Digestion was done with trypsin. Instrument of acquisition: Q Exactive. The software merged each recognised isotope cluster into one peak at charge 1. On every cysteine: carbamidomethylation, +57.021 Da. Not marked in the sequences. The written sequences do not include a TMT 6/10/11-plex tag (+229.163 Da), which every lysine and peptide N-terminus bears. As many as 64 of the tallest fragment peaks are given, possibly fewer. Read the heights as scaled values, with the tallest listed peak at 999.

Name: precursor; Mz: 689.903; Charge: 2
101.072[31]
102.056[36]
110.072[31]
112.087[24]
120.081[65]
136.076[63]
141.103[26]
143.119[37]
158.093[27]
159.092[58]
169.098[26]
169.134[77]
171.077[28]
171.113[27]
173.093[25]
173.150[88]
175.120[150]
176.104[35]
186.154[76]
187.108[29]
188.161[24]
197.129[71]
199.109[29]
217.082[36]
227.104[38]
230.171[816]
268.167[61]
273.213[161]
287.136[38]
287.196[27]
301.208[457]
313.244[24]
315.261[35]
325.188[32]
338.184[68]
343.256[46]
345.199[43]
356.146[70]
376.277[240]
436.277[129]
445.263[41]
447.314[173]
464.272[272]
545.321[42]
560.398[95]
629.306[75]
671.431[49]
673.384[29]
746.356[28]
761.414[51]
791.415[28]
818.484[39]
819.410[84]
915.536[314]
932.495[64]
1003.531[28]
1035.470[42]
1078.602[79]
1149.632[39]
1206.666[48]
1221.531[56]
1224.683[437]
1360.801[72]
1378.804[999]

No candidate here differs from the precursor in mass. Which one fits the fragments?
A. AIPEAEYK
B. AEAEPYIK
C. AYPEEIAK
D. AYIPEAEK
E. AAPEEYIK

Choice C (AYPEEIAK). A count of matched b and y ions gives 4 for A, 4 for B, 11 for C, 6 for D and 4 for E.

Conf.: 0.99
Assignments: 376.277 -> y1 | 447.314 -> y2 | 560.398 -> y3 | 818.484 -> y5 | 915.536 -> y6 | 1078.602 -> y7 | 301.208 -> b1 | 464.272 -> b2 | 819.410 -> b5 | 932.495 -> b6 | 1003.531 -> b7 | 671.431 -> y4-H2O | 273.213 -> a1 | 436.277 -> a2 | 791.415 -> a5 | 1378.804 -> precursor | 356.146 -> PEE internal | 102.056 -> imm(E) | 136.076 -> imm(Y) | 230.171 -> whole tag